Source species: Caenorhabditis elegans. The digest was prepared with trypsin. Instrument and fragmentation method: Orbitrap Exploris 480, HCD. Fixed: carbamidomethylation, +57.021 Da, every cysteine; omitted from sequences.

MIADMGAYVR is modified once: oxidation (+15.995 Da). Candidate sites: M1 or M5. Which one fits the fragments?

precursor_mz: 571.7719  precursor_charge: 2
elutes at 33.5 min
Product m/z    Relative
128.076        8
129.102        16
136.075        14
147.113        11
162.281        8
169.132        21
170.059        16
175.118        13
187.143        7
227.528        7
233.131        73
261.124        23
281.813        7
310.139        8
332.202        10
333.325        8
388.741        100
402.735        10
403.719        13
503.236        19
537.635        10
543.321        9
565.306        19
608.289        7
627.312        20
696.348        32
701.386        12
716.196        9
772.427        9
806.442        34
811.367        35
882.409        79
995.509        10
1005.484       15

The modification sits at M1, so the peptide is M(ox)IADMGAYVR. M1, not M5, is consistent with y6 at 696.348, y7 at 811.367 and y8 at 882.409.

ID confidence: confident, 99%
Ions assigned: imm. Y at 136.08, y1 at 175.12, a2 at 233.13, b2 at 261.12, y5 at 565.31, y6 at 696.35, y7 at 811.37, y8 at 882.41, y9 at 995.51